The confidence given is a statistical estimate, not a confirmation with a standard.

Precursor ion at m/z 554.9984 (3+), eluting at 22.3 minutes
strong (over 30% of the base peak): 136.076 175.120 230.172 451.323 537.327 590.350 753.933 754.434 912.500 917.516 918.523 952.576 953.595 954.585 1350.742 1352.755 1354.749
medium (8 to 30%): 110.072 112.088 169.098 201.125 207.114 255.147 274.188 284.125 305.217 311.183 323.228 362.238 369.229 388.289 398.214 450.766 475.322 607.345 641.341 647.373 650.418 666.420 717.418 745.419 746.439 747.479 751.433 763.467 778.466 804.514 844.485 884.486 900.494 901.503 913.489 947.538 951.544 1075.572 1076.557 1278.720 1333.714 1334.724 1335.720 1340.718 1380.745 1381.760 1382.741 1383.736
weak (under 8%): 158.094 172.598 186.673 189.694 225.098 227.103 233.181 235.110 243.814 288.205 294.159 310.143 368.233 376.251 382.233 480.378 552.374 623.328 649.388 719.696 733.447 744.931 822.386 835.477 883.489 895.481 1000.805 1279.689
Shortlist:
- (tmtpro)-GLDGPRPSQK(tmtpro) (99%)
PTMs: a TMTpro tag on the N-terminus and a TMTpro tag on K10
Formula: C60[13C]14H125N17[15N]4O21
Matched intensity: 20%
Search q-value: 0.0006
Source protein: Neurobeachin (Nbea, Q9EPN1)
Organism: Mus musculus
Precursor neutral mass: 1661.973 Da
Stretches of unproven order: P5-R6, S8-Q9
Fragment ions:
y1 +K(tmtpro): 451.323
y3 +SQ: 666.420
y4 +P: 763.467
y4++: 382.233
y7++ +GPR: 537.327
b1 +(tmtpro)-G: 362.238
b2 +L: 475.322
b3 +D: 590.350
b4 +G: 647.373
b6++ +PR: 450.766
y3-NH3: 649.388
y4-NH3: 746.439
imm. R-NH3: 112.088
tag ion: 305.217

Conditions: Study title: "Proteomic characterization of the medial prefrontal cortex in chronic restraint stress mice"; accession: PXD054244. Derived from Mus musculus. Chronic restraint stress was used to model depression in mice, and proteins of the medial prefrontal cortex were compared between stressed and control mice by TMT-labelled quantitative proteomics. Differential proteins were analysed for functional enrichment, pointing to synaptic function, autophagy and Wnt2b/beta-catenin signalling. Experimental condition: material: medial prefrontal cortex. Cleaved with trypsin. Instrument = Orbitrap Fusion Lumos.